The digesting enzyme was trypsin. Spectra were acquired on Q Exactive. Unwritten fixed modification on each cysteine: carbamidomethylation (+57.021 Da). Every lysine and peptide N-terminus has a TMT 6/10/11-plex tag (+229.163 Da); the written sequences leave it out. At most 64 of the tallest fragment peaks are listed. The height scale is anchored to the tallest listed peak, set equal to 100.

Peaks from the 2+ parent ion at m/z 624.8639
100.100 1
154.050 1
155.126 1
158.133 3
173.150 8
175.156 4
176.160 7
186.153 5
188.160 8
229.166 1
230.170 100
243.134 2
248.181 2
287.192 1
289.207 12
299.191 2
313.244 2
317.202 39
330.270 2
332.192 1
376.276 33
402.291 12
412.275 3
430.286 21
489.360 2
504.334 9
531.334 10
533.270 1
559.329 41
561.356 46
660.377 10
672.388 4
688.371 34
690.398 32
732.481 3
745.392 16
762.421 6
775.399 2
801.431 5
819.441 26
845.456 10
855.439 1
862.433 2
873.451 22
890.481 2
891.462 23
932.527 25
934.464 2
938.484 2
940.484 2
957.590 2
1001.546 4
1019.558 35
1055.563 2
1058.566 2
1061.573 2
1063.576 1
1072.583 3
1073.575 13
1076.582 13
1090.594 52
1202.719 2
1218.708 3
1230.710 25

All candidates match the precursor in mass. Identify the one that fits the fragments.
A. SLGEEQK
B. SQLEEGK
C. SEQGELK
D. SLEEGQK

The answer is D, SLEEGQK. b and y ions that find a matching peak: 9 for A, 4 for B, 5 for C and 12 for D.

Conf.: high
Fragment ions:
230.17	intact tag
243.13	internal LE
289.21	a1
317.20	b1
376.28	y1
402.29	a2
412.28	b2-H2O
430.29	b2
504.33	y2
531.33	a3
559.33	b3
561.36	y3
660.38	a4
672.39	y4-H2O
688.37	b4
690.40	y4
745.39	b5
801.43	y5-H2O
819.44	y5
845.46	a6
855.44	b6-H2O
873.45	b6
932.53	y6